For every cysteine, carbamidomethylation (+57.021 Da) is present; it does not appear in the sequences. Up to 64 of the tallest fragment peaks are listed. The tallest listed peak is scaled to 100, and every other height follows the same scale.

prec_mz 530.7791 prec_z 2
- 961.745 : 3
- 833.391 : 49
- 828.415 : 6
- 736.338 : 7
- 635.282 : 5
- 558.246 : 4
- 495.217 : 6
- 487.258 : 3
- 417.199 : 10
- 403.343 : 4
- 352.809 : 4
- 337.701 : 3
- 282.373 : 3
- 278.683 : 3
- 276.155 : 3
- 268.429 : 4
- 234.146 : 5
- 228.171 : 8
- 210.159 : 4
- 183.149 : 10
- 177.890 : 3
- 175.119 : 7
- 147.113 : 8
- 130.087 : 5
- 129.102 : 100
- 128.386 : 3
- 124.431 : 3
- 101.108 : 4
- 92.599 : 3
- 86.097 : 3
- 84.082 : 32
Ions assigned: 84.082 immonium K-17, 101.108 a(1), 129.102 y(1)-18, 130.087 y(1)-17, 147.113 y(1), 210.159 b(2)-18, 228.171 b(2), 276.155 y(2), 417.199 y(7)^2, 736.338 y(6), 833.391 y(7)
Top candidate: KVPTTEEEK
Certainty: 99%
PTMs: none
Chemical formula: C45H77N11O18
Monoisotopic mass: 1059.5448 Da
Precursor error: -1.1 ppm
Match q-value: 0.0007
Precursor neutral mass: 1059.544 Da

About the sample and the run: Protein digestion was performed with trypsin. Ions fragmented via HCD.